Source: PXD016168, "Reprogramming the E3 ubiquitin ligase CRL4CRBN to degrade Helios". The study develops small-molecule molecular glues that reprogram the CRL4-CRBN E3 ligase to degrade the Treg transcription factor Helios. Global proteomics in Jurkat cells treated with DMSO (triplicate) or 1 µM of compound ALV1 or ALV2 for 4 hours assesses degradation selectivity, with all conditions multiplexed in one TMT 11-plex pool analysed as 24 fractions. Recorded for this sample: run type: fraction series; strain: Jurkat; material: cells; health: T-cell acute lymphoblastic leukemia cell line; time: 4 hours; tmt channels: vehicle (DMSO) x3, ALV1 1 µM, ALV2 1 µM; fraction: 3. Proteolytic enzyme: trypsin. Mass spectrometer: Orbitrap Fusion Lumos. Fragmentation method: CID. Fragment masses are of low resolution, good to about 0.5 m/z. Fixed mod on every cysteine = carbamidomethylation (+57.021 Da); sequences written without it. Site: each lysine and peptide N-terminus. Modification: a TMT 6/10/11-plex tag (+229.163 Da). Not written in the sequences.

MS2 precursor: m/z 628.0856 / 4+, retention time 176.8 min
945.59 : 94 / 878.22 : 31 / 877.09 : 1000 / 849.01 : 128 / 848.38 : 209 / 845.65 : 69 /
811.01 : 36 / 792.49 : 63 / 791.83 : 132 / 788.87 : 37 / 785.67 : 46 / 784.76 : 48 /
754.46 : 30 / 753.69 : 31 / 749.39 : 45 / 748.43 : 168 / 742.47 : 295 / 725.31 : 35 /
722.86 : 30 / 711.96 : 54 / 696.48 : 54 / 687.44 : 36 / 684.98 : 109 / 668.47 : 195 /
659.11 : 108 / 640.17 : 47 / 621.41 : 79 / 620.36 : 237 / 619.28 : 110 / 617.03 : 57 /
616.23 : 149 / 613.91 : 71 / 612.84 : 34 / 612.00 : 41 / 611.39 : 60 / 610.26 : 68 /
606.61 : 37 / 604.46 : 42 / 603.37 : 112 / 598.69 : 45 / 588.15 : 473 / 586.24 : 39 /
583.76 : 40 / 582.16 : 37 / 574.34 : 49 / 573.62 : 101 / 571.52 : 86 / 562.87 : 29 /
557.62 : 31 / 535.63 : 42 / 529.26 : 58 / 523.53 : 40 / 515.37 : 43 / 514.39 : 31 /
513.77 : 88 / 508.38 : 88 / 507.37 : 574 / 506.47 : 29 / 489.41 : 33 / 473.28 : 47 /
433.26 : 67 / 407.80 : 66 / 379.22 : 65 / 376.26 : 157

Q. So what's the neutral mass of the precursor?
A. 2508.313 Da, found by subtracting 1.00728 from the m/z and multiplying the difference by 4.

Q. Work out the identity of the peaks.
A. y1 (376.26); y2 (507.37); y2 isotope (508.38); y7++ (513.77); y8++ (571.52); y13+++ (588.15); y3-NH3 (603.37); y3-NH3 isotope (604.46); b3 (619.28); y3 (620.36); y3 isotope (621.41); b9++ (684.98); b10++ (742.47); b4 (748.43); b4 isotope (749.39); b11++ (791.83); b12++ (848.38); b13++ (877.09); b14++ (945.59)

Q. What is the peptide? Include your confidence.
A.
1) LFEEFRDSDDVLGHIMK (99%)

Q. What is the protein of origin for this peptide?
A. Protein timeless homolog (TIMELESS, Q9UNS1), residues 900 to 916.

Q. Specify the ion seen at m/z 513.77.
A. The ion y7++ gives the peak at m/z 513.77; it corresponds to the last 7 residues (VLGHIMK), charge 2+.

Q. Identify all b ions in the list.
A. b3, b4, b9, b10, b11, b12, b13 and b14.

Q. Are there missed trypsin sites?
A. n = 1; after R6.